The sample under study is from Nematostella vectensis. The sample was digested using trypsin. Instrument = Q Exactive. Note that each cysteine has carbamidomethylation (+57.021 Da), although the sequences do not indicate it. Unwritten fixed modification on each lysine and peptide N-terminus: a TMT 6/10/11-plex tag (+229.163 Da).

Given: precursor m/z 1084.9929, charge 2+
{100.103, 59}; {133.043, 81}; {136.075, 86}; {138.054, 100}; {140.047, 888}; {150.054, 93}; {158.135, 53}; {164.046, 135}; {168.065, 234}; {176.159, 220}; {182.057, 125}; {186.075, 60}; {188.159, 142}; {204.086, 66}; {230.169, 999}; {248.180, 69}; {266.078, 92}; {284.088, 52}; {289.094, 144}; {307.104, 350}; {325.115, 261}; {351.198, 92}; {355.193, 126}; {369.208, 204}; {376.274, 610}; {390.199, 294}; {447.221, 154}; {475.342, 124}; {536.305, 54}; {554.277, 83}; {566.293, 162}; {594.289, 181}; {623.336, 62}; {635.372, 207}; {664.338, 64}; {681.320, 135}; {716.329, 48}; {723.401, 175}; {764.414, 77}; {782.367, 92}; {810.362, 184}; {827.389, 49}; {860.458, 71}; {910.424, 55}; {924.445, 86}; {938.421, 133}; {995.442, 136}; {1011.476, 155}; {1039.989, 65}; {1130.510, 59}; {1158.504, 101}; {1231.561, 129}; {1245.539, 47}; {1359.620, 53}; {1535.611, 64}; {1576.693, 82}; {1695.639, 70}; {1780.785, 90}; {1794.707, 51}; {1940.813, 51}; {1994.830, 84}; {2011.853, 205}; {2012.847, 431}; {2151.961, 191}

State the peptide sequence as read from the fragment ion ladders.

The precursor ion at m/z 1084.9929 carries charge 2+, so its neutral mass is 2167.971 Da.

y ions read from the C-terminal end; the starting point is water plus a proton (19.018):
y1 376.274: +357.256 = K(+229.16)
y2 475.342: +99.068 = V
y3 635.372: +160.030 = C(+57.02)
y4 764.414: +129.042 = E
y5 924.445: +160.031 = C(+57.02)
y6 1011.476: +87.031 = S
y8 1231.561: +220.085 = possibly G + Y (order not shown)
y9 1359.620: +128.059 = Q
From the last y ion to the intact peptide (MH+): 809.36 = a gap (residues unknown)

From the N-terminus, the b series, with one proton (1.007) as its origin:
b1 390.199: +389.192 = C(+57.02) with the terminal +229.16
b2 447.221: +57.022 = G
b3 594.289: +147.068 = F
b4 681.320: +87.031 = S
b5 810.362: +129.042 = E
b6 938.421: +128.059 = Q
b7 995.442: +57.021 = G
b8 1158.504: +163.062 = Y
b9 1245.539: +87.035 = S

With a calculated mass of 2167.974 Da, CGFSEQGYSCECVK is the matched peptide.

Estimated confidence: 99%
Peaks accounted for:
ion	m/z
Imm-C(cam)	133.043
Imm-Y	136.075
cleaved tag	230.169
y1	376.274
b1	390.199
b2	447.221
y2	475.342
a3	566.293
b3	594.289
y3	635.372
b4	681.320
y4	764.414
a5	782.367
b5	810.362
a6	910.424
y5	924.445
b6	938.421
b7	995.442
y6	1011.476
a8	1130.510
b8	1158.504
y8	1231.561
b9	1245.539
y9	1359.620